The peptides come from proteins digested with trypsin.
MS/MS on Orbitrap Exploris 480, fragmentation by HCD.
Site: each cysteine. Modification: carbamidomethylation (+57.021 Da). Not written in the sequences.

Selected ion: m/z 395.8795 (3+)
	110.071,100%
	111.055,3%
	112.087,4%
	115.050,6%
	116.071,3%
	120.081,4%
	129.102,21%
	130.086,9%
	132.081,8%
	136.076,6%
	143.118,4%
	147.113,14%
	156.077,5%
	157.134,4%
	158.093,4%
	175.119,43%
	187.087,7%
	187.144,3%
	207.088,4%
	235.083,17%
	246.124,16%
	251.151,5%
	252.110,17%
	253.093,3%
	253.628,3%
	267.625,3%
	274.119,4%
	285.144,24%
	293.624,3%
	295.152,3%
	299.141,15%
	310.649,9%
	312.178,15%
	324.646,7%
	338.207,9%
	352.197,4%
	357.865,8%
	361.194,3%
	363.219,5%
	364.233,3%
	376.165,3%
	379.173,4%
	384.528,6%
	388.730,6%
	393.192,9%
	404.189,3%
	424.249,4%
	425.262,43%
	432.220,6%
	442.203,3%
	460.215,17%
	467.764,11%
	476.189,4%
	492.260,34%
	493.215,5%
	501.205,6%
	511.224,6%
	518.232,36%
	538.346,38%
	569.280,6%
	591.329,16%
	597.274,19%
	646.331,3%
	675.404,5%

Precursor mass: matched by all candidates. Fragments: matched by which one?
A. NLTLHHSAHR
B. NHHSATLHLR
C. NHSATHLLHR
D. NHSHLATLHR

Option C: NHSATHLLHR. Ion types: b and y; matched: 2 for A, 7 for B, 12 for C and 6 for D.

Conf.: 99%
Explained peaks:
- 175.12: y1
- 312.18: y2
- 425.26: y3
- 538.35: y4
- 675.40: y5
- 338.21: y5^2
- 388.73: y6^2
- 424.25: y7^2
- 467.76: y8^2
- 357.87: y9^3
- 252.11: b2
- 511.22: b5
- 324.65: b6^2
- 158.09: y1-17
- 295.15: y2-17
- 235.08: b2-17
- 493.22: b5-18
- 251.15: int(HL)
- 352.20: int(THL)
- 364.23: int(HLL)
- 110.07: imm H
- 112.09: imm R-17